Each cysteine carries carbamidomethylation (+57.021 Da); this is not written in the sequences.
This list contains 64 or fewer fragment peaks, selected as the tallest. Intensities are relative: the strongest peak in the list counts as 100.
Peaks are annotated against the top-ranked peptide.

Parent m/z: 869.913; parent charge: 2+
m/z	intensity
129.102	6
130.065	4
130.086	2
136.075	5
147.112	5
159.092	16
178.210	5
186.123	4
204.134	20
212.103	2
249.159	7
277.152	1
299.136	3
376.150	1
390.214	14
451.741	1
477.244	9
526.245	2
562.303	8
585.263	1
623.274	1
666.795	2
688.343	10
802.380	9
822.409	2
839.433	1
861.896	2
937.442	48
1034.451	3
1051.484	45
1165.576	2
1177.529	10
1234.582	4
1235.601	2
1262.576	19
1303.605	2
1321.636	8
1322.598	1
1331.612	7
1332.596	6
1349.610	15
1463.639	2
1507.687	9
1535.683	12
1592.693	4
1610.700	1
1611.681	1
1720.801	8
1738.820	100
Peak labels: 147.112 is y1 +K | 204.134 is y2 +G | 390.214 is y3 +W | 477.244 is y4 +S | 688.343 is y6 +PN | 802.380 is y7 +N | 1177.529 is y10 +PYD | 277.152 is b2 +YL | 562.303 is b4 +ER | 822.409 is b6 +PY | 937.442 is b7 +D | 1051.484 is b8 +N | 526.245 is b8²⁺ | 1262.576 is b10 +PN | 1349.610 is b11 +S | 1535.683 is b12 +W | 1592.693 is b13 +G | 129.102 is y1-H2O | 130.086 is y1-NH3 | 186.123 is y2-H2O | 1034.451 is b8-NH3 | 623.274 is b10-NH3²⁺ | 1331.612 is b11-H2O | 1332.596 is b11-NH3 | 666.795 is b11-NH3²⁺ | 249.159 is a2 | 1234.582 is a10 | 1507.687 is a12 | 1738.820 is prec | 212.103 is int. NP | 299.136 is int. PNS | 376.150 is int. PYD | 136.075 is imm. Y | 159.092 is imm. W
First choice: YLERPYDNPNSWGK
P(correct): 0.99
Also possible: none
Mods: none
Chemical formula: C79H111N21O24
Theoretical neutral mass: 1737.8111 Da
Share of listed intensity explained: 91%
Cleavages seen: 9 of 13
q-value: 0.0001
Observed mass: 1737.811 Da
Residues the ladder does not order: Y1-L2, E3-R4, P5-Y6, P9-N10

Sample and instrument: Species listed for the study: Spodoptera frugiperda and Trichoplusia ni. Recorded for this sample: strain: High Five; material: cells; extract: tryptic peptides, high pH reversed-phase prefractionated; method: MaxQuant Andromeda peak list, HCD FTMS. Protease for the digest: trypsin. Note that fragments of known charge are reported as if singly charged.